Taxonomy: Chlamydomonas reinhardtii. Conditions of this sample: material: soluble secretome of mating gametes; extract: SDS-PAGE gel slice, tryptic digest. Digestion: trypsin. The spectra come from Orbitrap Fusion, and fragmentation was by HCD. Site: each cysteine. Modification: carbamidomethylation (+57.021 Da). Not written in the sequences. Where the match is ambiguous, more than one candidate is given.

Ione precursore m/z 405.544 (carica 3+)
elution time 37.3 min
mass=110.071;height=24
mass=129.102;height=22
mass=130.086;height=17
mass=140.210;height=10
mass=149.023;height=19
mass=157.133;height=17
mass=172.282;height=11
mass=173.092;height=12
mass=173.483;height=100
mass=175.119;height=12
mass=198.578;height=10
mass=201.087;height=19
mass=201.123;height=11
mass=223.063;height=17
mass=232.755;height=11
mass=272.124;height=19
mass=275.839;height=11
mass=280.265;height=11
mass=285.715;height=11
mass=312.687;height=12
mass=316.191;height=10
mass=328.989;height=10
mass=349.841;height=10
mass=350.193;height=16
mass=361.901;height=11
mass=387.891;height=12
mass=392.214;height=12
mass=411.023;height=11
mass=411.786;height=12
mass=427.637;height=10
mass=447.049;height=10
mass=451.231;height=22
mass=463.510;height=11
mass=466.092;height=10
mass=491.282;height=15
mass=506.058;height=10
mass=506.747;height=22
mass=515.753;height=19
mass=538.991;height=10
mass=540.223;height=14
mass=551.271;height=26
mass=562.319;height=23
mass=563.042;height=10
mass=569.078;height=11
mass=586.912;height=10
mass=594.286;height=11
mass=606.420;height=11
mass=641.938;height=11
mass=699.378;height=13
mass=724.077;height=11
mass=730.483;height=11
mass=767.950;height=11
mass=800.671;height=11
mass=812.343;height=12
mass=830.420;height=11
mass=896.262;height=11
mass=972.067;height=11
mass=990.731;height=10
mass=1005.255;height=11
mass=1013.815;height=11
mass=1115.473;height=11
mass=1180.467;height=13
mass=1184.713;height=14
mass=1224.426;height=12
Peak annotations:
392.214,y4
491.282,y5
562.319,y6
699.378,y7
350.193,y7++
830.420,y8
451.231,y9++
515.753,y10++
551.271,y11++
129.102,y1-H2O
130.086,y1-NH3
506.747,y10-H2O++
157.133,a2
272.124,int AEA
110.071,H immonium
Possible sequences:
  LAEAMHAVTSGK, 99%
Molecular formula: C51H87N15O17S | Calculated mass: 1213.6125 Da | Explained intensity: 30% | Bonds covered: 8 of 11 | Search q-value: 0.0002 | Source protein: Aspartate aminotransferase (CHLRE_06g257950v5, A0A2K3DMH6) | Precursor neutral mass: 1213.610 Da | Order taken from the database: T9-K12